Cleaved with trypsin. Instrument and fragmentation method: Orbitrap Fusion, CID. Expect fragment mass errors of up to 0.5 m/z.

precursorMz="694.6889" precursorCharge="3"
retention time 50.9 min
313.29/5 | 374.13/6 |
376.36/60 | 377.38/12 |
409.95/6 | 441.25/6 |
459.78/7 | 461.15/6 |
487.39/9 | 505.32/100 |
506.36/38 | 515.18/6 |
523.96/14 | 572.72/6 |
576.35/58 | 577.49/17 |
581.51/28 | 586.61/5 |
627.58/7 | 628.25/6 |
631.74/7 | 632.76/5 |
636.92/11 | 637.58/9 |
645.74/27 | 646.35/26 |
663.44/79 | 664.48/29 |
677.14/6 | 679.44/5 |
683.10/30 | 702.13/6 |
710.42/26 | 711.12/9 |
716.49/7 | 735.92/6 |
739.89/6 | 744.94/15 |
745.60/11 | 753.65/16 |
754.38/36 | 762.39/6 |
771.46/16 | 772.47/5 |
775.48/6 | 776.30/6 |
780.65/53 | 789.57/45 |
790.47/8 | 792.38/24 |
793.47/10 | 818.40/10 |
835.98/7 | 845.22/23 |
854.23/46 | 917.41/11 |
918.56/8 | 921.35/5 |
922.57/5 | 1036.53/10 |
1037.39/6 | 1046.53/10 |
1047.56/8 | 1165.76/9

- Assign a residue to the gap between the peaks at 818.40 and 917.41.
  The residue matching the gap of 99.01 is valine (V), residue mass 99.07.

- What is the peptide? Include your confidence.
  {"TTEK[+229.1629]EVEDEESAEK[+229.1629]": 0.99}

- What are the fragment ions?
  {"y1": 376.36, "y1 isotope": 377.38, "y2-H2O": 487.39, "y2": 505.32, "y2 isotope": 506.36, "b7^2+": 523.96, "y3": 576.35, "y3 isotope": 577.49, "b8^2+": 581.51, "b9-H2O^2+": 636.92, "b9^2+": 645.74, "y4": 663.44, "y4 isotope": 664.48, "b10^2+": 710.42, "b11-H2O^2+": 744.94, "b11^2+": 753.65, "y5-NH3": 775.48, "b12-H2O^2+": 780.65, "b12^2+": 789.57, "y5": 792.38, "y5 isotope": 793.47, "b5": 818.40, "b13^2+": 854.23, "b6": 917.41, "b6 isotope": 918.56, "y6": 921.35, "y7": 1036.53, "y7 isotope": 1037.39, "b7": 1046.53, "b7 isotope": 1047.56}